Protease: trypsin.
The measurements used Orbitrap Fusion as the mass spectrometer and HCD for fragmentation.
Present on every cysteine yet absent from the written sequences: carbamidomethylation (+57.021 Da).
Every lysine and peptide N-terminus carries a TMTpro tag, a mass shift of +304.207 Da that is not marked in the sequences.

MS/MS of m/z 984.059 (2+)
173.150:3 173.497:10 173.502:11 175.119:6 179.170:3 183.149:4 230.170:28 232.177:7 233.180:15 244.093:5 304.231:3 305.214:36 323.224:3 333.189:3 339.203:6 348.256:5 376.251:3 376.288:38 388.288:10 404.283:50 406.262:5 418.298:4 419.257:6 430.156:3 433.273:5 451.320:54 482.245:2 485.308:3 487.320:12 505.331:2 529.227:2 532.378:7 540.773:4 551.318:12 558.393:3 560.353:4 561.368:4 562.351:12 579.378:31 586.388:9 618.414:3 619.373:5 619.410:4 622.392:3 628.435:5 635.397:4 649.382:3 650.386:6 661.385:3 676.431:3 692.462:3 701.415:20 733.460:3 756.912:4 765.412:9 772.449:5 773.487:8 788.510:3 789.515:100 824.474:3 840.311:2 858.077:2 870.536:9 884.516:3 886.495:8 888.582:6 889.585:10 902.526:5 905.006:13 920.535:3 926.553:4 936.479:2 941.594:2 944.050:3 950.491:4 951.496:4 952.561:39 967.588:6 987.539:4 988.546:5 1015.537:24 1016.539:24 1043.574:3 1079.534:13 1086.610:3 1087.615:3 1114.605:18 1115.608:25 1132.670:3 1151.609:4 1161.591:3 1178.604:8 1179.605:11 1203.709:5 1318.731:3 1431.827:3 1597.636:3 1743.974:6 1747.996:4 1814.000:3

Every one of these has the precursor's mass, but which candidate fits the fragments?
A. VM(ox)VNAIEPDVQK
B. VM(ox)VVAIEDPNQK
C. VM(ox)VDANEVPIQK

Option C, VM(ox)VDANEVPIQK. Matched b and y ions stand at 7 for A, 5 for B and 12 for C.

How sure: 0.99
Peak identities:
305.214: cleaved tag
339.203: int(PIQ)
376.288: a1
404.283: b1
430.156: int(DANE)
451.320: y1
487.320: b2-CH4SO
551.318: b2
561.368: y2-H2O
562.351: y2-NH3
579.378: y2
586.388: b3-CH4SO
622.392: a3
650.386: b3
692.462: y3
701.415: b4-CH4SO
765.412: b4
772.449: b5-CH4SO
789.515: y4
886.495: b6-CH4SO
888.582: y5
950.491: b6
951.496: b6 13C
1015.537: b7-CH4SO
1016.539: b7-CH4SO 13C
1079.534: b7
1114.605: b8-CH4SO
1115.608: b8-CH4SO 13C
1178.604: b8
1179.605: b8 13C